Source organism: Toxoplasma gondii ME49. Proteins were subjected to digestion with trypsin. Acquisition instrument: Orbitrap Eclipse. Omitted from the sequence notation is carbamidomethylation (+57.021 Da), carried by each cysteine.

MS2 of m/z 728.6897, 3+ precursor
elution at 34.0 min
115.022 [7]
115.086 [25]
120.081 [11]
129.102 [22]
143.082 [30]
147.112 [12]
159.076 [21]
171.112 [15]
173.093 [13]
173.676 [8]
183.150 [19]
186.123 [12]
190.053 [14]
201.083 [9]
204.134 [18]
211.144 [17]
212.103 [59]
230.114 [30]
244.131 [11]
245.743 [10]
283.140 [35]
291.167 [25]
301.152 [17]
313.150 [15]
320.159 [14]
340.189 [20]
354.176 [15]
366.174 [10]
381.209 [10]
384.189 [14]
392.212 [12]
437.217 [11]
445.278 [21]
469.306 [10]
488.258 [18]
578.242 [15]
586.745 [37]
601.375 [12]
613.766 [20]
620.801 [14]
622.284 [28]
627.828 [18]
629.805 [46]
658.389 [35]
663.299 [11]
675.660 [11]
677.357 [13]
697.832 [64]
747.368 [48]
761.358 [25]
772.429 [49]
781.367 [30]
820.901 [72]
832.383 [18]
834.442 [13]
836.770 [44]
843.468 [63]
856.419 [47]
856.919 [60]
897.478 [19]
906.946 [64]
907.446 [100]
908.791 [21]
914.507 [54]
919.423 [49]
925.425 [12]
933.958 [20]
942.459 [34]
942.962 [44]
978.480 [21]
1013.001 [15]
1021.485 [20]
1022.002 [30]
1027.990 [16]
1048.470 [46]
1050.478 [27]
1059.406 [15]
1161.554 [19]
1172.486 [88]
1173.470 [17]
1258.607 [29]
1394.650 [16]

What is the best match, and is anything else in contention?
AASAATAFVSTRPGDSGSGTTSGK (99%)

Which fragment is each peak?
907.446 y19++ M+1, 820.901 y17++, 697.832 y15++, 906.946 y19++, 856.919 y18++ M+1, 212.103 b3-H2O+, 747.368 y16++, 856.419 y18++, 942.962 y20++ M+1, 283.140 b4-H2O+, 942.459 y20++, 781.367 y9+, 230.114 b3+, 143.082 b2+, 1050.478 y12+, 115.086 a2+, 291.167 y3+, 129.102 y1-H2O+, 978.480 b11+, 1021.485 y22++, 933.958 y20-NH3++, 204.134 y2+, 301.152 b4+, 1394.650 y15+, 354.176 b5-H2O+, 320.159 internal TAF, 147.112 y1+, 392.212 y4+, 186.123 y2-H2O+, 244.131 internal AAT, 120.081 immonium F

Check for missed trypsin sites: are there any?
It has none.

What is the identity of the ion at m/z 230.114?
The annotation at m/z 230.114 is b3+, which stands for the first 3 residues (AAS), charge 1+.

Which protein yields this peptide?
Uncharacterized protein (TGME49_255300, S8F6K4), residues 317 to 340.

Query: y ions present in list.
y1, y2, y3, y4, y9, y12, y15, y16, y17, y18, y19, y20 and y22.